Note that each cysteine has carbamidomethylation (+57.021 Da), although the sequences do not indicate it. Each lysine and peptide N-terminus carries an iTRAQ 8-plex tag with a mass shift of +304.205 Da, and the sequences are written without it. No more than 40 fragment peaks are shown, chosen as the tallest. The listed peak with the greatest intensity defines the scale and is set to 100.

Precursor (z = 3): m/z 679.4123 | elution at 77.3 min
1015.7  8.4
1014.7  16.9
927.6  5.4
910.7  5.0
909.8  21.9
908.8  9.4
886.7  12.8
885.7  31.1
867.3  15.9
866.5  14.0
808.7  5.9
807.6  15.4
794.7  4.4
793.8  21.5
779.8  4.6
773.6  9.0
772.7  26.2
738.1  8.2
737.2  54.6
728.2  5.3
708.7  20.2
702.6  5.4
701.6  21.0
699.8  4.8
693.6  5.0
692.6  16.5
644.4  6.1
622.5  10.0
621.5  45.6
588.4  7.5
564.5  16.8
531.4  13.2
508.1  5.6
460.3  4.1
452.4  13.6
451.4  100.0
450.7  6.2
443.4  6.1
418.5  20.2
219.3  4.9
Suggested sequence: ILGLAIESQDAGIK
Match confidence: 0.99
Mods: only the fixed ones
Elemental formula: C77[13C]14H158N22[15N]2O27
Calculated mass: 2035.2139 Da
Mass error: +0.6 ppm
Cleavages seen: 12 of 13
From protein: Synaptosomal-associated protein 23 (Snap23, O70377)
Position in protein: 27-40
Interpreted peaks: b1 = 418.5, b6(2+) = 443.4, y1 = 451.4, y1+i = 452.4, b7(2+) = 508.1, b2 = 531.4, y2 = 564.5, b3 = 588.4, y3 = 621.5, y3+i = 622.5, y4 = 692.6, y4+i = 693.6, b4 = 701.6, b4+i = 702.6, b11(2+) = 708.7, b12-H2O(2+) = 728.2, b12(2+) = 737.2, b5 = 772.7, b5+i = 773.6, b13(2+) = 793.8, y5 = 807.6, y5+i = 808.7, b6 = 885.7, b6+i = 886.7, b7 = 1014.7, b7+i = 1015.7

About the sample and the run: The specimen is from Rattus rattus. Recorded for this sample: material: INS-1E insulinoma cells; strain: INS-1E. The proteins were cleaved with trypsin. Tandem mass spectra were obtained on LTQ Orbitrap Velos by means of CID fragmentation. MS2 resolution: low (0.5 m/z tolerance).